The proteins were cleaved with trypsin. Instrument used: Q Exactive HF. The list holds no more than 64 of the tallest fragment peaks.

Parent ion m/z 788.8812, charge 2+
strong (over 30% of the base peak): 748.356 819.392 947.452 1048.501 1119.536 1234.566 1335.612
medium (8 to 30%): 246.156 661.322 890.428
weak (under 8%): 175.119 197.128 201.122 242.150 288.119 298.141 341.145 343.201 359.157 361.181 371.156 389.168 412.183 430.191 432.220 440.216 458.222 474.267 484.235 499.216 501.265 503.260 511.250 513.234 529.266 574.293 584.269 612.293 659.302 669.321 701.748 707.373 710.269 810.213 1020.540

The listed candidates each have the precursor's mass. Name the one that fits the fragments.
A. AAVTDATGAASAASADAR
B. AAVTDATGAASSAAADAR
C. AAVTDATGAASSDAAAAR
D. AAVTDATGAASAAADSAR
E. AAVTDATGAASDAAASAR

Pick B, AAVTDATGAASSAAADAR. b and y ions matched: 17 for A, 19 for B, 16 for C, 15 for D and 15 for E.

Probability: 99%
Peaks accounted for: 175.119: y1, 201.122: VT internal, 242.150: b3, 246.156: y2, 288.119: TDA internal, 343.201: b4, 361.181: y3, 389.168: TDAT internal, 432.220: y4, 440.216: b5-H2O, 458.222: b5, 501.265: a6, 503.260: y5, 511.250: b6-H2O, 529.266: b6, 574.293: y6, 612.293: b7-H2O, 659.302: y15-H2O^2+, 661.322: y7, 669.321: b8-H2O, 748.356: y8, 819.392: y9, 890.428: y10, 947.452: y11, 1048.501: y12, 1119.536: y13, 1234.566: y14, 1335.612: y15